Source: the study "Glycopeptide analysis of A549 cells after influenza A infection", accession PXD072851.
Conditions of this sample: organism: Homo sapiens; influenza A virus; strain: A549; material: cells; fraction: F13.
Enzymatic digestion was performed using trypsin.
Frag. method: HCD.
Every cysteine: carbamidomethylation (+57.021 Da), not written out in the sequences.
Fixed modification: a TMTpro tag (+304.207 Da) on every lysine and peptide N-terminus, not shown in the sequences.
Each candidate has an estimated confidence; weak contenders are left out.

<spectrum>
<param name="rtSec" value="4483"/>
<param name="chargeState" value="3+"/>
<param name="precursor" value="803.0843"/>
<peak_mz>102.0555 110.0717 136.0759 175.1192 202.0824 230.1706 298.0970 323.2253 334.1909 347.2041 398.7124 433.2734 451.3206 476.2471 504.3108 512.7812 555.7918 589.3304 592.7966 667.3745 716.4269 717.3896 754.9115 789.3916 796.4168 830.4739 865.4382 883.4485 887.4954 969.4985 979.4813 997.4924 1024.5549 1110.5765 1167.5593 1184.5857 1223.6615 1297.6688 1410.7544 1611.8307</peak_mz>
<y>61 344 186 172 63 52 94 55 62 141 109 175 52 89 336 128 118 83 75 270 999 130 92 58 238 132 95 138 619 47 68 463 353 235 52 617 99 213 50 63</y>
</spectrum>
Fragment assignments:
102.0555  immonium E
110.0717  immonium H
136.0759  immonium Y
175.1192  y1
202.0824  internal SN
298.0970  internal CH
347.2041  y3
433.2734  b1
476.2471  y4
504.3108  b2
512.7812  y9²⁺
589.3304  y5
592.7966  y10²⁺
667.3745  b3
717.3896  y6
789.3916  b11²⁺
796.4168  b4
830.4739  y7
865.4382  b5-H2O
883.4485  b5
887.4954  y8
969.4985  a6
979.4813  b6-H2O
997.4924  b6
1024.5549  y9
1110.5765  b7
1167.5593  y10-NH3
1184.5857  y10
1223.6615  b8
1297.6688  y11
1410.7544  y12
1611.8307  y14
Top hit: QAYESNLICHGLQLEATR
ID confidence: 0.99
PTMs: only the fixed ones
Molecular formula: C97[13C]7H168N28[15N]2O33S
Mass error: +1.0 ppm
Backbone bonds with an ion: 16 of 17
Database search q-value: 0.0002
Order not shown by the fragments: A16-T17